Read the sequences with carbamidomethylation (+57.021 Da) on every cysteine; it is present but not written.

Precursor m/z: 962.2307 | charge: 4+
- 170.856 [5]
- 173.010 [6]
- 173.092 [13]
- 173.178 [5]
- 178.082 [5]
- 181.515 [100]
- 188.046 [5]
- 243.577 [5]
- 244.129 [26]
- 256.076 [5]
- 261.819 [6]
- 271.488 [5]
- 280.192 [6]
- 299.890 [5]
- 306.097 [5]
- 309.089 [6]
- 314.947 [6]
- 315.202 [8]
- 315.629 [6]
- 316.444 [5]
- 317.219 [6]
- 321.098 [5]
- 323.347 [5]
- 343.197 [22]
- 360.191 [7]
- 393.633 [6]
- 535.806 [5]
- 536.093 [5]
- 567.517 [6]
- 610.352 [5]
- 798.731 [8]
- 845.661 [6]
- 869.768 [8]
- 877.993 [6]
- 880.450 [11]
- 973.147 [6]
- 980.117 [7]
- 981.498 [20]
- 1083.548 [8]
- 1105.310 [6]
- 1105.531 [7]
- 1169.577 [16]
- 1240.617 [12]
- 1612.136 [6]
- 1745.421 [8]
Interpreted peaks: 244.129: b3, 343.197: b4, 981.498: y9, 1169.577: y11, 173.092: b2, 1240.617: y12, 880.450: y8, 315.202: a4, 317.219: y3
Proposed sequence: TAAVFSACYLGADKQTFYLTLAAAAASTTNANTYAVK
Estimated confidence: 0.60

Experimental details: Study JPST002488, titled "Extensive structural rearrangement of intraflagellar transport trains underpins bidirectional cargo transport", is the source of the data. Organism of origin: Chlamydomonas reinhardtii. Sample conditions: strain: CC-4422 (dhc1b-3, mt+); genotype: dhc1b-3 temperature-sensitive dynein-2 heavy chain mutant; material: cilia; treatment: 34 °C for 10 hours, in situ DSSO cross-linking; medium: Tris-acetate-phosphate (TAP); extract: DSSO cross-linked peptides, size exclusion chromatography fraction; fraction: SEC B2. The protease here was trypsin. Note that the instrument was Orbitrap Eclipse.